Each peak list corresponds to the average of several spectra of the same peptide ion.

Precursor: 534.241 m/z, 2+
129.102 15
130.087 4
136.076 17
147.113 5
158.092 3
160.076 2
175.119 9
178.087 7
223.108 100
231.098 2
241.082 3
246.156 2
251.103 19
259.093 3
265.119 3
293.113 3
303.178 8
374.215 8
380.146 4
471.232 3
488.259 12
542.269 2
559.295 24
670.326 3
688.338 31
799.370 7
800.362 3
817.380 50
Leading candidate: SYEEANAGAR
Est. probability: 0.99
Also possible: none
Modifications: none
Chemical formula: C43H66N14O18
Explained intensity: 91%
Bond coverage: 8 of 9
From protein: Outer membrane protein YfaZ (yfaZ, P76471)
Position in protein: 130-139
Species: Escherichia coli
Residues whose order the peaks leave open: S1-Y2
What each peak is: y1 (175.119), y2 (246.156), y3 (303.178), y4 (374.215), y5 (488.259), y6 (559.295), y7 (688.338), y8 (817.380), b2 (251.103), b3 (380.146), y1-NH3 (158.092), y5-NH3 (471.232), y6-NH3 (542.269), y7-H2O (670.326), y8-H2O (799.370), a2 (223.108), internal-EE-CO (231.098), internal-EE-H2O (241.082), internal-EE (259.093), internal-YE-CO (265.119), internal-YE (293.113), Imm-Y (136.076), y8-H2O isotope (800.362)

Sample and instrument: This one is from Escherichia coli. MS/MS fragmentation: HCD.